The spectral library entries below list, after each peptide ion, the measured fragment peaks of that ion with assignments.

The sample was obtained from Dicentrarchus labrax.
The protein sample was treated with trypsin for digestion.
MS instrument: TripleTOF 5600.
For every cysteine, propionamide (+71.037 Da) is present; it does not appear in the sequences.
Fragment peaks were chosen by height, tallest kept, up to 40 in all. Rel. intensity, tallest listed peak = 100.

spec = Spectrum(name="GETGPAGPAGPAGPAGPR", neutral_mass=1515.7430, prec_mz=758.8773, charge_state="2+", mz=[226.116, 299.170, 309.155, 327.135, 329.198, 451.225, 474.262, 495.222, 497.284, 502.772, 508.233, 513.232, 534.240, 552.240, 554.304, 570.256, 571.286, 665.839, 669.352, 677.844, 678.336, 720.337, 722.393, 738.336, 779.422, 795.365, 800.409, 850.464, 913.482, 945.419, 947.508, 1004.528, 1075.567, 1099.546, 1172.610, 1172.628, 1229.631, 1229.646, 1498.731, 1516.756], rel_int=[6, 4, 5, 9, 8, 7, 4, 10, 9, 4, 4, 11, 7, 13, 8, 17, 6, 9, 4, 25, 6, 7, 35, 7, 43, 4, 10, 10, 5, 4, 100, 73, 12, 4, 13, 13, 10, 6, 5, 90], assignment=["", "", "", "b4-H2O", "y3", "", "y11^2", "b6-H2O", "y5", "y12^2", "", "b6", "", "b7-H2O", "y6", "b7", "", "y16^2", "", "", "", "b9-H2O", "y8", "b9", "y9", "b10", "", "y10", "", "", "y11", "y12", "y13", "", "y14", "", "y15", "", "", "precursor"])
Conf.: 99%

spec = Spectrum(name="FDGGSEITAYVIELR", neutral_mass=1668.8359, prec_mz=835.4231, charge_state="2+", mz=[120.078, 217.095, 235.109, 263.104, 288.202, 299.093, 313.108, 331.143, 377.145, 400.217, 410.125, 417.237, 428.149, 446.158, 530.188, 530.330, 541.216, 545.271, 557.196, 559.226, 575.206, 593.220, 629.396, 678.308, 688.298, 706.310, 771.336, 789.339, 792.459, 807.352, 863.498, 878.388, 964.545, 1077.634, 1206.673, 1253.547, 1293.705, 1350.736, 1407.729, 1669.844], rel_int=[4, 8, 4, 9, 6, 4, 6, 4, 4, 4, 4, 8, 10, 11, 4, 20, 5, 4, 7, 4, 8, 9, 16, 7, 6, 9, 4, 5, 27, 5, 25, 8, 100, 39, 18, 4, 10, 6, 11, 37], assignment=["", "", "a2", "b2", "y2", "", "", "", "b4", "y3-NH3", "", "", "", "", "", "y4", "", "", "", "", "b6-H2O", "b6", "y5", "a7", "b7-H2O", "b7", "", "b8-H2O", "y6", "b8", "y7", "b9", "y8", "y9", "y10", "", "y11", "y12", "", "precursor"])
Conf.: 99%

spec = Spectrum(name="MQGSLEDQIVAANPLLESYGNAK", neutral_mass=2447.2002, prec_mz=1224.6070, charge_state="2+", mz=[260.106, 386.162, 389.214, 486.210, 499.235, 552.278, 612.261, 628.275, 629.262, 630.273, 639.308, 646.280, 725.326, 743.330, 761.312, 768.352, 778.358, 842.426, 854.371, 871.368, 881.433, 889.376, 984.446, 1002.460, 1073.546, 1083.536, 1084.515, 1091.570, 1101.527, 1172.564, 1205.617, 1243.597, 1276.648, 1330.664, 1340.617, 1347.694, 1357.639, 1428.745, 1446.755, 2448.208], rel_int=[6, 6, 15, 5, 5, 14, 5, 5, 5, 7, 32, 9, 6, 15, 14, 27, 6, 6, 10, 13, 16, 17, 19, 26, 13, 5, 5, 86, 21, 11, 53, 11, 47, 5, 5, 100, 14, 7, 81, 51], assignment=["b2", "", "y4", "", "b5-H2O", "y5", "", "b6-H2O", "b6-NH3", "", "y6", "b6", "", "", "b7", "y7", "", "", "", "b8-H2O", "y8", "b8", "b9-H2O", "b9", "", "", "", "y10", "b10", "b11", "y11", "b12", "y12", "y13-NH3", "b13-NH3", "y13", "b13", "y14-H2O", "y14", "precursor"])
Conf.: 98%